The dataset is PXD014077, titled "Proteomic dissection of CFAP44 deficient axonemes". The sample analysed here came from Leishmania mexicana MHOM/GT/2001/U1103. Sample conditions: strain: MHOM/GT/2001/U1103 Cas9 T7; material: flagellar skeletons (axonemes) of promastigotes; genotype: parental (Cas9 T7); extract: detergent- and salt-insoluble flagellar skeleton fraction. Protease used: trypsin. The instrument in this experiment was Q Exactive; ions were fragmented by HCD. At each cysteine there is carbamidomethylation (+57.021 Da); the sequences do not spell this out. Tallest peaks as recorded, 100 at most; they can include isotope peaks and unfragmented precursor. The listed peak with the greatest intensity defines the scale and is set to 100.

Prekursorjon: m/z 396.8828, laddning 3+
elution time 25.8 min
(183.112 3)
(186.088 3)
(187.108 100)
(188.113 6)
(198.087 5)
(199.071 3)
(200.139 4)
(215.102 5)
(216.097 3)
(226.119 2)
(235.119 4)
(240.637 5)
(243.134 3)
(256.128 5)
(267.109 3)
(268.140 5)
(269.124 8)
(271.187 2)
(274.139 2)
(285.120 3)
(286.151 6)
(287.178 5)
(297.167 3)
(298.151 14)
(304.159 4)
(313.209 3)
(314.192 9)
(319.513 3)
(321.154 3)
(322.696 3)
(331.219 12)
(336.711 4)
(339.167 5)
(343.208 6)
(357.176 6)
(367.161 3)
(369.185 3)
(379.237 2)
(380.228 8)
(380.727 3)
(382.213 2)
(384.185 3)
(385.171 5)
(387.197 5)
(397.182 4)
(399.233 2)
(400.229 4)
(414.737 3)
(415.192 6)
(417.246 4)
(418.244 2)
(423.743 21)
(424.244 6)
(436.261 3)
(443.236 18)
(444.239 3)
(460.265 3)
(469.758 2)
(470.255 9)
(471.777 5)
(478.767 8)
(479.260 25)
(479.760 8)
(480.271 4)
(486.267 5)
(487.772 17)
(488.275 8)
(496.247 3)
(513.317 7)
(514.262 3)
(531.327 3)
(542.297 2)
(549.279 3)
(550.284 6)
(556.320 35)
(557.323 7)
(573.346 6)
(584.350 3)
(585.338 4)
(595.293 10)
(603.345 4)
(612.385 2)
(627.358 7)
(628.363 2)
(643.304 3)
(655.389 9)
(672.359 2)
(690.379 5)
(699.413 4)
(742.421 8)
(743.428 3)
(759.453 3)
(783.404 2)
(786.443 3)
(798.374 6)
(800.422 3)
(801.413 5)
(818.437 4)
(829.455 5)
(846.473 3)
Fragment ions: 331.22: y2; 460.27: y3; 573.35: y4; 287.18: y4 2+; 336.71: y5 2+; 759.45: y6; 380.23: y6 2+; 846.47: y7; 423.74: y7 2+; 487.77: y8 2+; 215.10: b2; 313.21: y2-H2O; 314.19: y2-NH3; 443.24: y3-NH3; 556.32: y4-NH3; 655.39: y5-NH3; 742.42: y6-NH3; 829.46: y7-NH3; 414.74: y7-H2O 2+; 478.77: y8-H2O 2+; 479.26: y8-NH3 2+; 187.11: a2; 198.09: int. QS-H2O; 216.10: int. QS; 243.13: int. LE; 256.13: int. SSV-H2O; 268.14: int. ER-H2O; 274.14: int. SSV; 286.15: int. ER; 399.23: int. LER; 188.11: a2 M+1; 380.73: y6 2+ M+1; 424.24: y7 2+ M+1; 444.24: y3-NH3 M+1; 479.76: y8-NH3 2+ M+1; 488.28: y8 2+ M+1; 557.32: y4-NH3 M+1; 743.43: y6-NH3 M+1
Top candidate: DVQSSVLERR - very strong, 99%
Mods: none | Monoisotopic mass: 1187.6258 Da | Mass error: +0.6 ppm | Explained intensity: 60% | Backbone bonds with an ion: 7 of 9 | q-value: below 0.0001 | Protein match: Flagellar attachment zone protein 1 conserved domain-containing protein (LMXM_22_1320, E9AVW4) | Organism: Leishmania mexicana | Neutral mass: 1187.627 Da | Order taken from the database: D1-V2